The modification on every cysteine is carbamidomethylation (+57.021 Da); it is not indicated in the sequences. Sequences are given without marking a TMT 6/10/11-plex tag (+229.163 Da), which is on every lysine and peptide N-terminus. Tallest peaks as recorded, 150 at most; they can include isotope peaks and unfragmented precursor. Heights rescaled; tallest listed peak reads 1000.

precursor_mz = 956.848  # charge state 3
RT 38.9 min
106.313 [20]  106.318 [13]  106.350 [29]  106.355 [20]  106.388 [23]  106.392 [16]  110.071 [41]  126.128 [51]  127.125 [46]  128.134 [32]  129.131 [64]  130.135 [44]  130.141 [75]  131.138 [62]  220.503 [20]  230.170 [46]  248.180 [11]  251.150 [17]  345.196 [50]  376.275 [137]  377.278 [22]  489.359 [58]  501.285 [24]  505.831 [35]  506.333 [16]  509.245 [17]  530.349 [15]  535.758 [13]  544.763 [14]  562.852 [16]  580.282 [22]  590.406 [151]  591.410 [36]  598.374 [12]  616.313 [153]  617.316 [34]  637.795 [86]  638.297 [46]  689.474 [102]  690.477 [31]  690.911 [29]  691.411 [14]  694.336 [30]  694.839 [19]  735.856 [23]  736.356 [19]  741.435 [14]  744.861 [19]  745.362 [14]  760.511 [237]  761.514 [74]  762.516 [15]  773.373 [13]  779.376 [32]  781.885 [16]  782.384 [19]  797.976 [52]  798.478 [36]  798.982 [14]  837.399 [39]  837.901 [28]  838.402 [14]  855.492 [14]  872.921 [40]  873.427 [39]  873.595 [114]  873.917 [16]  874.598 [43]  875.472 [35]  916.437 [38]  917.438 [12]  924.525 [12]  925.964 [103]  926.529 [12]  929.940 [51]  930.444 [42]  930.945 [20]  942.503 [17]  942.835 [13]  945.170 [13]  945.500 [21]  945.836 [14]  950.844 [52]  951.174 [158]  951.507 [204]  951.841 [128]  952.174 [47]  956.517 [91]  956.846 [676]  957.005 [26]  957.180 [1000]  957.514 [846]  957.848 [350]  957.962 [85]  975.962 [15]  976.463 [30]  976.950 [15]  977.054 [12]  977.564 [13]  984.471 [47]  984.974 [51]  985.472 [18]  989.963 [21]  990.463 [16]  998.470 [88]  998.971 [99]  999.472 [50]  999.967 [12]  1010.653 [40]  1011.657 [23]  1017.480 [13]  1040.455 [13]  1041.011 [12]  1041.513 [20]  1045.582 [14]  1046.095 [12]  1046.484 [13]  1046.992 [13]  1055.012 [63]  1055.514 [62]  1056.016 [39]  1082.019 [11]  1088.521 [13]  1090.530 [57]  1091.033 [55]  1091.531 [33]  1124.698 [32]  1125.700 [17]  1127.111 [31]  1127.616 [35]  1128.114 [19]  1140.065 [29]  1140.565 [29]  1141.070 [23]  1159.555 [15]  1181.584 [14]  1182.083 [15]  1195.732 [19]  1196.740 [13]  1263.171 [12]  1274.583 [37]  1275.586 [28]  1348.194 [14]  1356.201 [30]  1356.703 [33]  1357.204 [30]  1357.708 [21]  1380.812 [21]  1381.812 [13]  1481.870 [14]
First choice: DGVDYHTAADLTGQANHLAVTIK
P(correct): 0.99
Cleavages seen: 21 of 22
Fragment annotation:
* 376.275 = y1
* 489.359 = y2
* 590.406 = y3
* 689.474 = y4
* 760.511 = y5
* 873.595 = y6
* 1010.653 = y7
* 505.831 = y7^2+
* 1124.698 = y8
* 562.852 = y8^2+
* 1195.732 = y9
* 598.374 = y9^2+
* 1380.812 = y11
* 690.911 = y11^2+
* 1481.870 = y12
* 741.435 = y12^2+
* 797.976 = y13^2+
* 855.492 = y14^2+
* 926.529 = y16^2+
* 977.054 = y17^2+
* 1045.582 = y18^2+
* 1127.111 = y19^2+
* 345.196 = b1
* 501.285 = b3
* 616.313 = b4
* 779.376 = b5
* 916.437 = b6
* 1017.480 = b7
* 509.245 = b7^2+
* 1088.521 = b8
* 544.763 = b8^2+
* 1159.555 = b9
* 580.282 = b9^2+
* 1274.583 = b10
* 637.795 = b10^2+
* 694.336 = b11^2+
* 744.861 = b12^2+
* 773.373 = b13^2+
* 837.399 = b14^2+
* 872.921 = b15^2+
* 929.940 = b16^2+
* 998.470 = b17^2+
* 1055.012 = b18^2+
* 1090.530 = b19^2+
* 1140.065 = b20^2+
* 535.758 = b8-18^2+
* 735.856 = b12-18^2+
* 989.963 = b17-17^2+
* 1082.019 = b19-17^2+
* 1181.584 = b21-18^2+
* 950.844 = parent-18^3+
* 951.174 = parent-17^3+
* 956.846 = parent^3+
* 251.150 = internal HL
* 110.071 = imm. H
* 230.170 = tag ion
* 126.128 = reporter ion
* 127.125 = reporter ion
* 128.134 = reporter ion
* 129.131 = reporter ion
* 130.135 = reporter ion
* 130.141 = reporter ion
* 131.138 = reporter ion
* 377.278 = y1 M+1
* 506.333 = y7^2+ M+1
* 591.410 = y3 M+1
* 617.316 = b4 M+1
* 638.297 = b10^2+ M+1
* 690.477 = y4 M+1
* 691.411 = y11^2+ M+1
* 694.839 = b11^2+ M+1
* 736.356 = b12-18^2+ M+1
* 745.362 = b12^2+ M+1
* 761.514 = y5 M+1
* 762.516 = y5 M+2
* 798.478 = y13^2+ M+1
* 798.982 = y13^2+ M+2
* 837.901 = b14^2+ M+1
* 838.402 = b14^2+ M+2
* 873.427 = b15^2+ M+1
* 874.598 = y6 M+1
* 917.438 = b6 M+1
* 930.444 = b16^2+ M+1
* 930.945 = b16^2+ M+2
* 951.507 = parent-17^3+ M+1
* 951.841 = parent-17^3+ M+2
* 952.174 = parent-17^3+ M+3
* 957.180 = parent^3+ M+1
* 957.514 = parent^3+ M+2
* 957.848 = parent^3+ M+3
* 990.463 = b17-17^2+ M+1
* 998.971 = b17^2+ M+1
* 999.472 = b17^2+ M+2
* 999.967 = b17^2+ M+3
* 1011.657 = y7 M+1
* 1055.514 = b18^2+ M+1
* 1056.016 = b18^2+ M+2
* 1091.033 = b19^2+ M+1
* 1091.531 = b19^2+ M+2
* 1125.700 = y8 M+1
* 1127.616 = y19^2+ M+1
* 1128.114 = y19^2+ M+2
* 1140.565 = b20^2+ M+1
* 1141.070 = b20^2+ M+2
* 1182.083 = b21-18^2+ M+1
* 1196.740 = y9 M+1
* 1275.586 = b10 M+1
* 1381.812 = y11 M+1

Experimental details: Organism of origin: Oceanidesulfovibrio marinus. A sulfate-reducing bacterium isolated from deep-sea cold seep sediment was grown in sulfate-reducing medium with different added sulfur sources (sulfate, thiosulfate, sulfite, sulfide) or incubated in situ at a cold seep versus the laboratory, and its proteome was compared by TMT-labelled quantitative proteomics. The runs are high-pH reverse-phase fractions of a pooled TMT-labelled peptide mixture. Experimental condition: run type: fraction series; strain: CS1; material: cells. Digestion protease: trypsin. Recorded with HCD fragmentation (instrument: Q Exactive Plus).